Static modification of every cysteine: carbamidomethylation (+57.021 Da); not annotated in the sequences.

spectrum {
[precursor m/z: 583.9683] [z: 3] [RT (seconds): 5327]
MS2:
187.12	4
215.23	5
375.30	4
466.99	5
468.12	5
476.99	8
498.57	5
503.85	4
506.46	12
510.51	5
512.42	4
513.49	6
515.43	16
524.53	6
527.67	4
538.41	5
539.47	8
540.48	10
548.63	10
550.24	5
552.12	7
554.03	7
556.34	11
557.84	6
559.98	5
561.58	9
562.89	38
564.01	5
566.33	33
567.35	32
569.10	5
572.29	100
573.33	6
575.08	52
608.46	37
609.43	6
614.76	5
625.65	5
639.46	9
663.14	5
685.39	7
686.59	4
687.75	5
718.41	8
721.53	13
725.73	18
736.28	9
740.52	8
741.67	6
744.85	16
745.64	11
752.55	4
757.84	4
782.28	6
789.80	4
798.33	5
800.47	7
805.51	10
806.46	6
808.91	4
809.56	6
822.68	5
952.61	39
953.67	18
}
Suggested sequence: HTLEGFDQTLPNLEK(+8) [0.99]
Error: +0.3 ppm; Bond coverage: 6 of 14; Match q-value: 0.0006; Organism: Staphylococcus aureus; Precursor neutral mass: 1748.883 Da; Residues whose order the peaks leave open: H1-G5, P11-K15
Fragment ions: [(506.46, "b9-18^2"), (515.43, "b9^2"), (538.41, "b5"), (562.89, "b10-18^2"), (608.46, "y5"), (609.43, "y5 isotope"), (685.39, "b6"), (686.59, "b6 isotope"), (721.53, "y6"), (800.47, "b7"), (805.51, "y7-17"), (806.46, "y7-17 isotope"), (822.68, "y7")]

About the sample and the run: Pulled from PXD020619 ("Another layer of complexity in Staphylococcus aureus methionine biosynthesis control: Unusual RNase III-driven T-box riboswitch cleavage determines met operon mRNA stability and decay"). Sample source (organism): Staphylococcus aureus subsp. aureus str. Newman. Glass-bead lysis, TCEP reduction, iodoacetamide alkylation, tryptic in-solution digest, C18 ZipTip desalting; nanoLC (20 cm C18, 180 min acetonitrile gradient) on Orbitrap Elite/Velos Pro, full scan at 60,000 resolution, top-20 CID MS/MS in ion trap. Digested with trypsin. Fragmentation: CID. Low-resolution MS/MS; allow 0.5 m/z on fragment masses.